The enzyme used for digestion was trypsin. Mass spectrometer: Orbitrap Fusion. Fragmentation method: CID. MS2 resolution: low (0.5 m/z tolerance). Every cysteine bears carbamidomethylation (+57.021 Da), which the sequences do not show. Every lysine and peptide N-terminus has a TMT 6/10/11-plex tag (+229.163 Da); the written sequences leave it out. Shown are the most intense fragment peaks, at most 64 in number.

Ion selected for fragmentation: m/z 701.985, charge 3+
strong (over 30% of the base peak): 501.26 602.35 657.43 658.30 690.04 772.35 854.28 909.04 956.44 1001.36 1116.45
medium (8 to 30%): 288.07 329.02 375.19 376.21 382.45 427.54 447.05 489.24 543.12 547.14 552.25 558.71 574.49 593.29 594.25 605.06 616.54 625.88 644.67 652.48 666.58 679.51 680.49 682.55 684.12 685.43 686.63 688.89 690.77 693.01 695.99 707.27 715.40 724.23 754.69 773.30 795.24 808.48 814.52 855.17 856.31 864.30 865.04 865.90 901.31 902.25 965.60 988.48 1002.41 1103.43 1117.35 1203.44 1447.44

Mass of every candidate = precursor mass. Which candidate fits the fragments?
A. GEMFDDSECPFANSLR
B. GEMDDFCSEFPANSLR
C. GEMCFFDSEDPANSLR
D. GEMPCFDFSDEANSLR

Option C, GEMCFFDSEDPANSLR.

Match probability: 0.99
Interpreted peaks:
* 288.07 = y2
* 375.19 = y3
* 489.24 = y4
* 501.26 = b6^2+
* 547.14 = b3
* 552.25 = y10^2+
* 593.29 = b8-18^2+
* 602.35 = b8^2+
* 625.88 = y11^2+
* 657.43 = y6
* 658.30 = y6 isotope
* 666.58 = b9^2+
* 695.99 = p-18^3+
* 707.27 = b4
* 715.40 = b10-18^2+
* 724.23 = b10^2+
* 772.35 = y7
* 773.30 = y7 isotope
* 808.48 = b12^2+
* 854.28 = b5
* 855.17 = b5 isotope
* 901.31 = y8
* 902.25 = y8 isotope
* 909.04 = b14^2+
* 956.44 = b15-18^2+
* 965.60 = b15^2+
* 988.48 = y9
* 1001.36 = b6
* 1002.41 = b6 isotope
* 1103.43 = y10
* 1116.45 = b7
* 1117.35 = b7 isotope
* 1203.44 = b8
* 1447.44 = b10